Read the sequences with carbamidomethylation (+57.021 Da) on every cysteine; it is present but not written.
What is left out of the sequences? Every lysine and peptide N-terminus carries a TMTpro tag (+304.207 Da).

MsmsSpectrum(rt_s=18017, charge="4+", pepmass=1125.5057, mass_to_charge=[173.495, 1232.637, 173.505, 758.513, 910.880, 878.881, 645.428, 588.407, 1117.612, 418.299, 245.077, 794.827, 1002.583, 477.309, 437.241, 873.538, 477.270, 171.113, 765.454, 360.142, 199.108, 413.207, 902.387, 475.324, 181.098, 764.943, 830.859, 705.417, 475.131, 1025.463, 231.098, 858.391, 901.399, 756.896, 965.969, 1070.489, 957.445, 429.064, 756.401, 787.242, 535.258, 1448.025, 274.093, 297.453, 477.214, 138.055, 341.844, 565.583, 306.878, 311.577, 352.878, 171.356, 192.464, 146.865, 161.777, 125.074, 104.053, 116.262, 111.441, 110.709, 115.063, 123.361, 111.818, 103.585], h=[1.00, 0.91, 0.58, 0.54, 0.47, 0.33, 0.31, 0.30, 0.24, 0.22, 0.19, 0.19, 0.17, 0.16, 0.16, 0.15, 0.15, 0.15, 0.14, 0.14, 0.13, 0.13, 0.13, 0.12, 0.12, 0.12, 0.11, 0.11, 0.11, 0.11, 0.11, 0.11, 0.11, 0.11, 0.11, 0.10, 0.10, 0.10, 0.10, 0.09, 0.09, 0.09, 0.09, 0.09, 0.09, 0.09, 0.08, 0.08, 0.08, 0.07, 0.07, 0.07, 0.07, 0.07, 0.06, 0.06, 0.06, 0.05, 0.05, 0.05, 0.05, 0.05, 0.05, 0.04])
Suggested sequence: LGLGIDEDDPTVDDTSAAVTEEMPPLEGDDDTSRM(ox)EEVD - very likely, 85%
Modified residues: oxidation on M35; Molecular formula: C178[13C]7H293N43[15N]2O80S2; Calculated monoisotopic mass: 4497.9859 Da; Mass error: +1.7 ppm; Explained intensity: 42%; Bond coverage: 10 of 38; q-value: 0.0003; Organism: Mus musculus; Precursor neutral mass: 4497.994 Da
Interpreted peaks: 1232.637 -> b9 | 758.513 -> b5 | 910.880 -> y16++ | 878.881 -> y16-CH4SO++ | 645.428 -> b4 | 588.407 -> b3 | 1117.612 -> b8 | 418.299 -> b1 | 1002.583 -> b7 | 437.241 -> int PPLE | 873.538 -> b6 | 360.142 -> int TEE | 413.207 -> int DPTV | 475.324 -> b2 | 475.131 -> int DEDD | 104.053 -> imm M

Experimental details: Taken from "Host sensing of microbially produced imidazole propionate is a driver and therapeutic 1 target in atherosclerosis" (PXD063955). Organism of origin: Mus musculus. The proteins were cleaved with trypsin. The mass spectrometer used was Orbitrap Fusion, with HCD as the fragmentation method.